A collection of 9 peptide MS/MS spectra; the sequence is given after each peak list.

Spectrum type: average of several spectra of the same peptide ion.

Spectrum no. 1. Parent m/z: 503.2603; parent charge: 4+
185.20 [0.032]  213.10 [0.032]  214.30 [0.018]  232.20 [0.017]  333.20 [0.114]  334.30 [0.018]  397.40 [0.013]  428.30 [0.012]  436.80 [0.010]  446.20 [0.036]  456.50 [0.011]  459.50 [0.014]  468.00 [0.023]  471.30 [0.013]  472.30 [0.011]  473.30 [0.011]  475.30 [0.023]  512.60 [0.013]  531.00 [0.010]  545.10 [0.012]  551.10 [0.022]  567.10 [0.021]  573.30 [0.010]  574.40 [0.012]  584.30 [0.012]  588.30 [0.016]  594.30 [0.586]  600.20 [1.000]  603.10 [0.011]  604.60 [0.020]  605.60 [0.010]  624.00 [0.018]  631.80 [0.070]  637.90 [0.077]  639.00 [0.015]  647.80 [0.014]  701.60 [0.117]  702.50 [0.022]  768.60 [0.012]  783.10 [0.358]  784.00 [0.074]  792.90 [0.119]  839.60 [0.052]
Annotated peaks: a2 185.20, b2 213.10, y3 333.20, y4 446.20, b4 475.30, y15³⁺ 551.10, y16³⁺ 600.20, y17³⁺ 637.90, b13²⁺ 701.60, b14²⁺ 783.10, b15²⁺ 839.60
Possible sequences:
* VIFDVAHNPHAAEYLTGR, almost certain, 99%
Explained intensity: 60%

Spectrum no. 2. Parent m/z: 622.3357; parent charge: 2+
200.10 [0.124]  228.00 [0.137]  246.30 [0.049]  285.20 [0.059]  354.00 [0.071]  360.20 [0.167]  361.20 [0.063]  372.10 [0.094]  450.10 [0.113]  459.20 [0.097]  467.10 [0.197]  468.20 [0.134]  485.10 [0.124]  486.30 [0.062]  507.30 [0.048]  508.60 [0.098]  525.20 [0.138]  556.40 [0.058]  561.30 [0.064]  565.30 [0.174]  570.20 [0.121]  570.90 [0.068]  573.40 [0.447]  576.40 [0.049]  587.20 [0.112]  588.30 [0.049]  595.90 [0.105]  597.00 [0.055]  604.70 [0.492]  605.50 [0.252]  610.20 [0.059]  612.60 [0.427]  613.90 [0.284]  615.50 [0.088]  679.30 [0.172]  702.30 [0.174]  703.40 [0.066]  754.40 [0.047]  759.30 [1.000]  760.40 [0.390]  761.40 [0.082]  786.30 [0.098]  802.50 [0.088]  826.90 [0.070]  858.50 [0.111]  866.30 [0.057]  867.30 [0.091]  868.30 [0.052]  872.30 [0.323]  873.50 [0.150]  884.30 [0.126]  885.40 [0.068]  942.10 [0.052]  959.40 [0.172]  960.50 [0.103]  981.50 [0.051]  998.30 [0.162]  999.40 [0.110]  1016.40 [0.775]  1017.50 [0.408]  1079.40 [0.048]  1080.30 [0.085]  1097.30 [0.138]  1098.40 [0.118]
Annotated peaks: a2 200.10, b2 228.00, b4-H2O 354.00, y3 360.20, b4 372.10, y4 459.20, b5-H2O 467.10, b5 485.10, y10²⁺ 508.60, b6-NH3 525.20, y11²⁺ 565.30, y5-NH3 570.20, y5 587.20, y5+i 588.30, y6 702.30, y6+i 703.40, y7 759.30, y7+i 760.40, b9-H2O 866.30, b9-NH3 867.30, b9-NH3+i 868.30, y8 872.30, b9 884.30, b9+i 885.40, y9 959.40, y9+i 960.50, b10 998.30, y10 1016.40, y10+i 1017.50, b11-H2O 1079.40, b11 1097.30, b11+i 1098.40
Possible sequences:
* NLGSLGDQVNVK, almost certain, 99%
Explained intensity: 59%

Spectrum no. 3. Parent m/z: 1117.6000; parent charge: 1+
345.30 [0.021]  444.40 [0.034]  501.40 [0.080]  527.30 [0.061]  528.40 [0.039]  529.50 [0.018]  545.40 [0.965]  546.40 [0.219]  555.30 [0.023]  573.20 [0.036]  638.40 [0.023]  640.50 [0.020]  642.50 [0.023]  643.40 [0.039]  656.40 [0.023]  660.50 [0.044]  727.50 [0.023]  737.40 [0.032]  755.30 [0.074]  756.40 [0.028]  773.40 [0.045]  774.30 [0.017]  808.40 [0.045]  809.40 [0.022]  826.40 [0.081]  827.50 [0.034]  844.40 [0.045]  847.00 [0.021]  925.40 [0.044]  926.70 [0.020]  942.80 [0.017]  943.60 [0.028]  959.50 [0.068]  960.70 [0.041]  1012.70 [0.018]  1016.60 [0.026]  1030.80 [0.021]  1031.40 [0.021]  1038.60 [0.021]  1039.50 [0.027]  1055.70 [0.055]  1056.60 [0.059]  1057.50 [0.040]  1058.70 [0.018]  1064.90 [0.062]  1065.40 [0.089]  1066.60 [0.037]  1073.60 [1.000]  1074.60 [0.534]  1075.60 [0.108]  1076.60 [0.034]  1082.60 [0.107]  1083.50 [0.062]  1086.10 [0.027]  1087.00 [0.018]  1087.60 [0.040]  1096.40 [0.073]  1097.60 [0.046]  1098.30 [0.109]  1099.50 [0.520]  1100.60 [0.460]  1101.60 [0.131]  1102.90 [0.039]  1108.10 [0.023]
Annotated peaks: y5 545.40, y5+i 546.40, b8-H2O 826.40, b8-H2O+i 827.50, parent-H2O 1099.50
Possible sequences:
* TGWLDTVAVR, almost certain, 99%
Explained intensity: 29%

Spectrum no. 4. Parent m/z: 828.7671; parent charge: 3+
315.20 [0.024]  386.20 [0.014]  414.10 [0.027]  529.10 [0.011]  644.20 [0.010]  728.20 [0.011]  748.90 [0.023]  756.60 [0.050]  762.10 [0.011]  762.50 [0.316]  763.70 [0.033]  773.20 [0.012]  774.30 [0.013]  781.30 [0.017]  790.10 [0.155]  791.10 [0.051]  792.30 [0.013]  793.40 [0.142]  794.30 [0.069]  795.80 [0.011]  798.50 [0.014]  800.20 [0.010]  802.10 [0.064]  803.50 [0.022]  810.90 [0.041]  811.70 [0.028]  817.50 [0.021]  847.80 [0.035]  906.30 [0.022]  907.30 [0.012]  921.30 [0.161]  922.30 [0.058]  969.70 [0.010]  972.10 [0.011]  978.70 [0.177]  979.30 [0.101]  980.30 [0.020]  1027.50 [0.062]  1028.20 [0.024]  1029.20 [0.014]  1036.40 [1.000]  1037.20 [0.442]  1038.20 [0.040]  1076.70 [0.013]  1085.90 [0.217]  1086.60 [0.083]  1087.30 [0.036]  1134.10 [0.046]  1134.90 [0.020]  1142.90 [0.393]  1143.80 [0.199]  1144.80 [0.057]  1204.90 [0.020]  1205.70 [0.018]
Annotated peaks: b3 315.20, b4 414.10, y20³⁺ 762.50, y14²⁺ 790.10, y7-NH3 793.40, y7-NH3+i 794.30, y15²⁺ 847.80, b8 906.30, b8+i 907.30, y16²⁺ 921.30, y17²⁺ 978.70, y18²⁺ 1036.40, y19²⁺ 1085.90, y20²⁺ 1142.90
Possible sequences:
* SINVDDFDPEELATKPVKLPEK, highly likely, 90%
Explained intensity: 61%

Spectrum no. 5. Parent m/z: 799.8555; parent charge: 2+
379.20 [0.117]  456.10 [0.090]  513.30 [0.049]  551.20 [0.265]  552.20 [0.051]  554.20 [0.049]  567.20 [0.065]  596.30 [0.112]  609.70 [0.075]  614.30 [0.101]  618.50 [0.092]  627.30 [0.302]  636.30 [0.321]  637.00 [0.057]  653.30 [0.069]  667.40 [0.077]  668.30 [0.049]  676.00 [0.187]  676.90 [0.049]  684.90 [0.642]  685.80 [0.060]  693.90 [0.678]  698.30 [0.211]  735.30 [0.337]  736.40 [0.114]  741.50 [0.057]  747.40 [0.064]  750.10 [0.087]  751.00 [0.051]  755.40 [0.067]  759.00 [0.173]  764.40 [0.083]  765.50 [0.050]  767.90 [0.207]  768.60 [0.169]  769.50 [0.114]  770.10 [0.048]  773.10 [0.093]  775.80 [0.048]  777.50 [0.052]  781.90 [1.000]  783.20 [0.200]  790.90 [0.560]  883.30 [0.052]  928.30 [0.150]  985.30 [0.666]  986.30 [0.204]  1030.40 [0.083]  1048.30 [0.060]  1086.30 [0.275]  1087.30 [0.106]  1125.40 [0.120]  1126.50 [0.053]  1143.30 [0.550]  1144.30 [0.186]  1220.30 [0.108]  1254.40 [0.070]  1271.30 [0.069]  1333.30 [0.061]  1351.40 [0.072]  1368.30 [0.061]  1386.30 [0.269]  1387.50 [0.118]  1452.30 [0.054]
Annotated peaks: y3 379.20, b4 456.10, b5 513.30, y5 551.20, y5+i 552.20, b6-H2O 596.30, b6 614.30, y12-H2O²⁺ 627.30, y12²⁺ 636.30, b7-H2O 653.30, y13-H2O²⁺ 684.90, y13²⁺ 693.90, y6 698.30, y14²⁺ 750.10, b8-NH3 783.20, parent-H2O²⁺ 790.90, b9-H2O 883.30, y8 928.30, y9 985.30, y9+i 986.30, b10-H2O 1030.40, b10 1048.30, y10 1086.30, y11-H2O 1125.40, y11 1143.30, y11+i 1144.30, b12 1220.30, y12-NH3 1254.40, y12 1271.30, b13 1351.40, y13 1386.30, y13+i 1387.50
Possible sequences:
* VIDQGTGETM(+15.99)GDMTK, almost certain, 99%
Explained intensity: 64%

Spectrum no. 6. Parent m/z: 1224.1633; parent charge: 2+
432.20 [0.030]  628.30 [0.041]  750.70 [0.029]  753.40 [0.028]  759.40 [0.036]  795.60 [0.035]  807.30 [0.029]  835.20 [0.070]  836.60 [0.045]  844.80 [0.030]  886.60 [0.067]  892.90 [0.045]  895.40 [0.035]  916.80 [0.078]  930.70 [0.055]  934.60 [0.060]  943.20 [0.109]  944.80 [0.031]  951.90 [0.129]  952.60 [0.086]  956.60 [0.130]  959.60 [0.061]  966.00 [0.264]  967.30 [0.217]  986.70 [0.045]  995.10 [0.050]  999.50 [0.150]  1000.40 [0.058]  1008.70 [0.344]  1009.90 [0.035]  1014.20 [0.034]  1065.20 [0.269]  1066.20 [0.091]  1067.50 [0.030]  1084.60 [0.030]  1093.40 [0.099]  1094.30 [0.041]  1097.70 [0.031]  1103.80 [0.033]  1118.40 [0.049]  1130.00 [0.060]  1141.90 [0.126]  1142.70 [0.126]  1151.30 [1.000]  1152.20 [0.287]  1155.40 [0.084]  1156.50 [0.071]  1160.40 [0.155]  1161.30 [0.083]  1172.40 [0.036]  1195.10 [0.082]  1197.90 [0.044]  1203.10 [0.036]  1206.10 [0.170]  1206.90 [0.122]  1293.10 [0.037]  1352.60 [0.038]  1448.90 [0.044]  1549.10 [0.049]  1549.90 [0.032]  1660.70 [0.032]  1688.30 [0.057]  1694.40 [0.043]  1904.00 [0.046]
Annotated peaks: y4 432.20, b7 753.40, y7 759.40, y16²⁺ 916.80, b17-H2O²⁺ 943.20, b17²⁺ 951.90, y9 959.60, y17²⁺ 966.00, b9 999.50, b9+i 1000.40, b18²⁺ 1008.70, b19²⁺ 1065.20, b21²⁺ 1151.30, b10 1155.40, b10+i 1156.50, y13 1448.90
Possible sequences:
* WGASDVHFVRPVHTVTLLLGDK, almost certain, 99%
Explained intensity: 46%

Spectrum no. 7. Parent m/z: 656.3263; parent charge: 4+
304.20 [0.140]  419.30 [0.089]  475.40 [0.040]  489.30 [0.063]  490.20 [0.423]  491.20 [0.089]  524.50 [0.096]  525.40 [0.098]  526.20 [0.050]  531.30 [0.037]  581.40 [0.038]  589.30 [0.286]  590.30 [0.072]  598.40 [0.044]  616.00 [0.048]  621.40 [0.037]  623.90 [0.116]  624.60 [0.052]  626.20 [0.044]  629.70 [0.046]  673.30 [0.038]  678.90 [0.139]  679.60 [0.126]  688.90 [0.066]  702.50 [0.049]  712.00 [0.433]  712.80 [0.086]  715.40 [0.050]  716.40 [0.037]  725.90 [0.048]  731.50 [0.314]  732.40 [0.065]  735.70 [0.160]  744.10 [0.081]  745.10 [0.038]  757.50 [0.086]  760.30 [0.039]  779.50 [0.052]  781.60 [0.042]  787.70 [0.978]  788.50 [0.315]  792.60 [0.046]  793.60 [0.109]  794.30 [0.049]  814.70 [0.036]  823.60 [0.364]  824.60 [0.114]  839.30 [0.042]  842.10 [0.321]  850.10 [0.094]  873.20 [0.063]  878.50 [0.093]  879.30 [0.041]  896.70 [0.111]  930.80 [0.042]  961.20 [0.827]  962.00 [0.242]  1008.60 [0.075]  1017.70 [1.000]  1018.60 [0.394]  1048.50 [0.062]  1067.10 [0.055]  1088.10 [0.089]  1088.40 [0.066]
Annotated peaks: y2 304.20, y3 419.30, b9²⁺ 489.30, y4 490.20, y4+i 491.20, b11²⁺ 581.40, y5 589.30, y5+i 590.30, y10²⁺ 623.90, b18³⁺ or y11-H2O²⁺ 678.90, b13²⁺ 688.90, y6 702.50, b19³⁺ 712.00, y12²⁺ 731.50, b20³⁺ 735.70, b14²⁺ 757.50, y21³⁺ or y13²⁺ 787.70, y14²⁺ 823.60, y22³⁺ 842.10, y15²⁺ 873.20, b8 878.50, b16²⁺ 896.70, b17²⁺ 961.20, b18²⁺ 1017.70, b10 1048.50, b19²⁺ 1067.10, y19²⁺ 1088.10
Possible sequences:
* VYGKPFADVAISQHYDELVADER, almost certain, 99%
Explained intensity: 69%

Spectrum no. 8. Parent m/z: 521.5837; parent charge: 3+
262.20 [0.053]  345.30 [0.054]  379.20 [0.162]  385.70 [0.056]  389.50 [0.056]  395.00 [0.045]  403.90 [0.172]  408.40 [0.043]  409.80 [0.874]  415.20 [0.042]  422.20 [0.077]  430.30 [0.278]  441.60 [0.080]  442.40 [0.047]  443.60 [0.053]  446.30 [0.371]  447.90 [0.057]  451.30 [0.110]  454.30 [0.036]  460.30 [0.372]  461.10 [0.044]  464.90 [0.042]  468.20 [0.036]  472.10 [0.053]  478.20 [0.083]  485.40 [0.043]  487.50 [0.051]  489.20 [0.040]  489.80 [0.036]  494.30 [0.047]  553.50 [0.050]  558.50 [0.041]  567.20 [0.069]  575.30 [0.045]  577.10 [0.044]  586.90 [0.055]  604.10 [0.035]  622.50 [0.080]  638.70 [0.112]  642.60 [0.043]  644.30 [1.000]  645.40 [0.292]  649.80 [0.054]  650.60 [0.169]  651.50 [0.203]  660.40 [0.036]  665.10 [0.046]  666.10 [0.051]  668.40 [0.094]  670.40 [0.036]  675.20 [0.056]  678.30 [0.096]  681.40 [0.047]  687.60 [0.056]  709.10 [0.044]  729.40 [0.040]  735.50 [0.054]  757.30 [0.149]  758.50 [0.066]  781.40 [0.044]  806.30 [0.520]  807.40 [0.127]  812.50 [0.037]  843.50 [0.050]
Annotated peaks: y2 262.20, b3 345.30, y7²⁺ 379.20, b8²⁺ 403.90, y4 430.30, b9-H2O²⁺ 451.30, b4 or b9²⁺ 460.30, y6 644.30, y6+i 645.40, b13²⁺ 651.50, b6 678.30, y7 757.30, b8 806.30, b8+i 807.40
Possible sequences:
* SEKDSMGAIDVPADK, almost certain, 99%
Explained intensity: 48%

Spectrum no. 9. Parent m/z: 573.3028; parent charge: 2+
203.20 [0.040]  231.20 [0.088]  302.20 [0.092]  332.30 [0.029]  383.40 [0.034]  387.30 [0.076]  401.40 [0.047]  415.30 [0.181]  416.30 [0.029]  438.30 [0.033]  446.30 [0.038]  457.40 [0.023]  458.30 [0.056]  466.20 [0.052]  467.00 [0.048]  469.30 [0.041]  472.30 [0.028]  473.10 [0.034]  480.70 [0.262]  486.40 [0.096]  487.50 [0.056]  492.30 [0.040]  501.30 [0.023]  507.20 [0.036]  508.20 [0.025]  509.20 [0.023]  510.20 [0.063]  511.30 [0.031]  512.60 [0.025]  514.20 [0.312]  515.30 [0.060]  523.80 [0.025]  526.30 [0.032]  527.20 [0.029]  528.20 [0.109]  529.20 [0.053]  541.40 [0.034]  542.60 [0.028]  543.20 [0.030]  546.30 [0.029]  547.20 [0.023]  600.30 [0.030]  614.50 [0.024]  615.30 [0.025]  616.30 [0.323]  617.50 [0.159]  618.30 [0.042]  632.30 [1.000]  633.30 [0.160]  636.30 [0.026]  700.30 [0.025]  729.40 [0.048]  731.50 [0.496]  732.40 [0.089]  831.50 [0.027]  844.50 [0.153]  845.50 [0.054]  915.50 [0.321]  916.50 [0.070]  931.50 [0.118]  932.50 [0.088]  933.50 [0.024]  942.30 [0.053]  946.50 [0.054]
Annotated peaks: a2 203.20, b2 231.20, b3 302.20, y4 332.30, a4 387.30, b4 415.30, b4+i 416.30, y5 446.30, y10²⁺ 458.30, a5 486.40, b5 514.20, b5+i 515.30, y7-NH3 615.30, y7 632.30, y7+i 633.30, y8 731.50, y8+i 732.40, y9 844.50, y9+i 845.50, y10 915.50, y10+i 916.50
Possible sequences:
* VMALVGENGAGK, almost certain, 99%
Explained intensity: 60%

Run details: The biological material was derived from Escherichia coli. How were the ions fragmented? By CID. Expect fragment mass errors of up to 0.5 m/z.